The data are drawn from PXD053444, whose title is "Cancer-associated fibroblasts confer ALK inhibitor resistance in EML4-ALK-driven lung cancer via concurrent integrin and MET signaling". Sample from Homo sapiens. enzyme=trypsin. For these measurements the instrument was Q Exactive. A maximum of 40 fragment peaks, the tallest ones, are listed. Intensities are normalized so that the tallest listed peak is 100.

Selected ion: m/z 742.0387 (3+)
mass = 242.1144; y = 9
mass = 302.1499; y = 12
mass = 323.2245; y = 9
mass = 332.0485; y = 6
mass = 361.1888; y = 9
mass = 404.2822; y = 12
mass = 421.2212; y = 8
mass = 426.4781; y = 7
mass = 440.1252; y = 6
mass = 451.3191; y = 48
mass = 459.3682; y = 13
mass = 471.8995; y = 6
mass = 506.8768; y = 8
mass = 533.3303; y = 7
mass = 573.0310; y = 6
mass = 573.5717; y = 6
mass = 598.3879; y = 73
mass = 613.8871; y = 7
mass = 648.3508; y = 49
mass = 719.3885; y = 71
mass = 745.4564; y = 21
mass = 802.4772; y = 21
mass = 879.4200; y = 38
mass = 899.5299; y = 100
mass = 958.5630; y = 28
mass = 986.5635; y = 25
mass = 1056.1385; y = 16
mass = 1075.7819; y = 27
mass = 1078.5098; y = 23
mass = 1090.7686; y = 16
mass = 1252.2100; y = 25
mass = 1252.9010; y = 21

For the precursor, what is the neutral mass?
2223.094 Da, which is the difference m/z − 1.00728 multiplied by 3.

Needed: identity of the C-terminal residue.
The residue is lysine (K).

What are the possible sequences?
[TMTpro]-VEDAC[Carbamidomethyl]QAC[Carbamidomethyl]SPGFFK[TMTpro]
Probability correct: 99%
Next best: none in contention

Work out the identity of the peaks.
{"y(5)": 899.53, "y(2)": 598.39, "b(4)": 719.39, "b(3)": 648.35, "y(1)": 451.32, "b(5)": 879.42, "y(6)": 986.56, "b(7)": 1078.51, "y(4)": 802.48, "y(3)": 745.46, "b(1)": 404.28, "internal-PGF": 302.15, "internal-SPG": 242.11, "b(2)": 533.33}